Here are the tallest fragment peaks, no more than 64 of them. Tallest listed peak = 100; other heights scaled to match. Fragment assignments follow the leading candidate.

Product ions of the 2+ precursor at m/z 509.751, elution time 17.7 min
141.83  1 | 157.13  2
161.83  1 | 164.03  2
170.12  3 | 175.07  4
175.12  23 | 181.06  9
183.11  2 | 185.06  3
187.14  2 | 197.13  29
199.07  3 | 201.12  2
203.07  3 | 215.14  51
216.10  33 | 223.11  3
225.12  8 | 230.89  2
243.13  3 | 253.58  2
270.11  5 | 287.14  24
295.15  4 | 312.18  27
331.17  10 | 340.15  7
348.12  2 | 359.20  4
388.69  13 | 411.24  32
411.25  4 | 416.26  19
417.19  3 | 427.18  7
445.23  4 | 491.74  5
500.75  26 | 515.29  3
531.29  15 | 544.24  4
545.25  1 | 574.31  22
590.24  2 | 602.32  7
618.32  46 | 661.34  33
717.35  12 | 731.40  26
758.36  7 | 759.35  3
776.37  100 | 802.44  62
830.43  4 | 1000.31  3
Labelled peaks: [(175.12, "y1"), (312.18, "y2"), (411.24, "y3"), (574.31, "y4"), (661.34, "y5"), (331.17, "y5(2+)"), (776.37, "y6"), (388.69, "y6(2+)"), (445.23, "y7(2+)"), (243.13, "b2"), (295.15, "y2-NH3"), (758.36, "y6-H2O"), (225.12, "b2-H2O"), (340.15, "b3-H2O"), (427.18, "b4-H2O"), (215.14, "a2"), (500.75, "parent-H2O(2+)")]
Top candidate: EIDSYVHR 99%
Modifications: none
Formula: C44H67N13O15
Calculated monoisotopic mass: 1017.4880 Da
Explained intensity: 51%
Backbone bonds with an ion: 7 of 7
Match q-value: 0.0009
Order taken from the database: none

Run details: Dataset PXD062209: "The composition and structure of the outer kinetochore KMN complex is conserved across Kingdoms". The biological material was derived from Arabidopsis thaliana. Recorded for this sample: material: cell suspension culture; extract: GSrhino affinity purification, on-bead digest. The proteins had been digested by trypsin. Measured on Q Exactive.